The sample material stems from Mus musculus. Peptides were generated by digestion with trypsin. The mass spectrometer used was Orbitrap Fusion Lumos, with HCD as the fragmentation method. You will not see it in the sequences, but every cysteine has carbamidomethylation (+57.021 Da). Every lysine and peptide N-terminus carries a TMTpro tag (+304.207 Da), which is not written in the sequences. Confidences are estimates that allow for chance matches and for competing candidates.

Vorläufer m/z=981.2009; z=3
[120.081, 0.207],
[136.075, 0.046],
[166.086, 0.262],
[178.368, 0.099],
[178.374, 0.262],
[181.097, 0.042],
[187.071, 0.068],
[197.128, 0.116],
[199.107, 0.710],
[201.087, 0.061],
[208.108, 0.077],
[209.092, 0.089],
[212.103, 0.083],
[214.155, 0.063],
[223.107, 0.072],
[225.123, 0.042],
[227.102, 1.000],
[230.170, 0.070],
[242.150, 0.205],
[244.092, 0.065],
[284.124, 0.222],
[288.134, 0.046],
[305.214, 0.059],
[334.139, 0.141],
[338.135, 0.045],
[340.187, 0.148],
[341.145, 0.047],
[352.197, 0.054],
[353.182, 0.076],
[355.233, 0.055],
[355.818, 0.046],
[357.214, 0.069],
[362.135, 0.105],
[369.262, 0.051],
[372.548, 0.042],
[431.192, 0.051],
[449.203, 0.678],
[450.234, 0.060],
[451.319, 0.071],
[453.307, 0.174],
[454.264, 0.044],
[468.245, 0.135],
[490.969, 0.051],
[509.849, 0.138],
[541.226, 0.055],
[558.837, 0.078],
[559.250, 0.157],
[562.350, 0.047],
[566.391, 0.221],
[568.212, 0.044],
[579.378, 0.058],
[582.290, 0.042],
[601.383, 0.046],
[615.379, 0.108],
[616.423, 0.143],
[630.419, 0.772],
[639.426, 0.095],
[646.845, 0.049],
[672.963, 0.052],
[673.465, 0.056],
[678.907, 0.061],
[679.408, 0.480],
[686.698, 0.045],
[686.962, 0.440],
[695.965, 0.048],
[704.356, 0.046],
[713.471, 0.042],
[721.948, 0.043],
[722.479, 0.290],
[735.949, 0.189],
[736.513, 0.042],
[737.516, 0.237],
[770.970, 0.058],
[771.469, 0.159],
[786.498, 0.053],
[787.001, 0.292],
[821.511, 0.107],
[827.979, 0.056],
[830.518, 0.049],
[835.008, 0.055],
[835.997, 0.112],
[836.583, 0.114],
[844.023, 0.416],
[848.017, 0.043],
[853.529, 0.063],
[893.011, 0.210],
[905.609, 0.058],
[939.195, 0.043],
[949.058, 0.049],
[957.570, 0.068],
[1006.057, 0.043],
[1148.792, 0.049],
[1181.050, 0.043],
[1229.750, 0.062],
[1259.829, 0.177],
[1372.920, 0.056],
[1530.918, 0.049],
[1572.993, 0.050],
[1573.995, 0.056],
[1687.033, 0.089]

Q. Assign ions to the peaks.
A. 227.102 -> int. PE, 630.419 -> b6-H3PO4 2+, 199.107 -> int. PE-CO, 449.203 -> y4, 679.408 -> b6 2+, 686.962 -> b7-H3PO4 2+, 844.023 -> b10-H3PO4 2+, 787.001 -> b9-H3PO4 2+, 722.479 -> b8-H3PO4 2+, 166.086 -> y1, 737.516 -> b1, 284.124 -> int. PEG, 566.391 -> b5-H3PO4 2+, 893.011 -> b10 2+, 120.081 -> Imm-F, 242.150 -> int. LQ, 735.949 -> b7 2+, 1259.829 -> b6-H3PO4, 453.307 -> b3-H3PO4 2+, 771.469 -> b8 2+, 559.250 -> y5-H2O, 340.187 -> int. PEL, 334.139 -> y3-H2O, 509.849 -> b4-H3PO4 2+, 468.245 -> int. PELQ, 836.583 -> b2, 835.997 -> b9 2+, 615.379 -> b5 2+, 209.092 -> int. PE-H2O, 1687.033 -> b10-H3PO4, 212.103 -> int. NP, 558.837 -> b4 2+, 223.107 -> y2, 187.071 -> int. EG, 244.092 -> int. EN, 214.155 -> int. LQ-CO, 1229.750 -> b5, 201.087 -> int. AE, 305.214 -> intact tag, 905.609 -> b3-H3PO4, 1372.920 -> b7-H3PO4, 1573.995 -> b9-H3PO4 iso1, 355.233 -> int. LLQ, 369.262 -> b1 2+, 431.192 -> y4-H2O, 1572.993 -> b9-H3PO4, 341.145 -> int. ENP, 1006.057 -> b12 2+

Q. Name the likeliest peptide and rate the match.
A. KVS[Phospho]LLQIAENPELQLQPEGF
ID confidence: very strong